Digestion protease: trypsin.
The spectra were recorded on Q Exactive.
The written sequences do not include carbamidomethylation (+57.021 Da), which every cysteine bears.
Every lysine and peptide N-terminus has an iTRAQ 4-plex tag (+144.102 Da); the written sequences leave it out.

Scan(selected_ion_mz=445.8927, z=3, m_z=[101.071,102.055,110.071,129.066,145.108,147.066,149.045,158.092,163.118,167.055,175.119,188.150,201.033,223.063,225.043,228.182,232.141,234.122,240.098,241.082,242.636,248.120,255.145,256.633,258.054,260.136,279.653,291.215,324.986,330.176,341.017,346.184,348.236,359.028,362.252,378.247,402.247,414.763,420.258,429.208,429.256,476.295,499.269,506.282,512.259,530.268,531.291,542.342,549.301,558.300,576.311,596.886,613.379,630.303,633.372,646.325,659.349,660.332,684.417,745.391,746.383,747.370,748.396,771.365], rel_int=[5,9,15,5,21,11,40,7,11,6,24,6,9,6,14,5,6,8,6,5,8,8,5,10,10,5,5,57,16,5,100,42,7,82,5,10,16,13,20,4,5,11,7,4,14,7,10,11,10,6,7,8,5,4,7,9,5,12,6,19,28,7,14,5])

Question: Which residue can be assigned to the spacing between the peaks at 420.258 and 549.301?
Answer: A residue mass of 129.043, that of glutamate (E), matches the observed gap of 129.043.

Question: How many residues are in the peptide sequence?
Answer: The peptide is 9 residues long.

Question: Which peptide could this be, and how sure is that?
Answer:
  SNPSEQEEK, probability 99%

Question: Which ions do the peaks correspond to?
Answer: 101.07: Imm-Q | 102.06: Imm-E | 145.11: intact tag | 232.14: b1 | 291.22: y1 | 330.18: y4-H2O++ | 346.18: b2 | 402.25: y2-H2O | 420.26: y2 | 512.26: b4-H2O | 530.27: b4 | 531.29: y3-H2O | 549.30: y3 | 659.35: y4-H2O | 660.33: y4-NH3

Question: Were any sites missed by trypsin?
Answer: None.

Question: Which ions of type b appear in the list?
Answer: b1, b2 and b4.

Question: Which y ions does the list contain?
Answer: y1, y2 and y3.

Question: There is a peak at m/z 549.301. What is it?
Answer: Ion: y3. m/z: 549.301. Corresponds to the last 3 residues (EEK), charge 1+.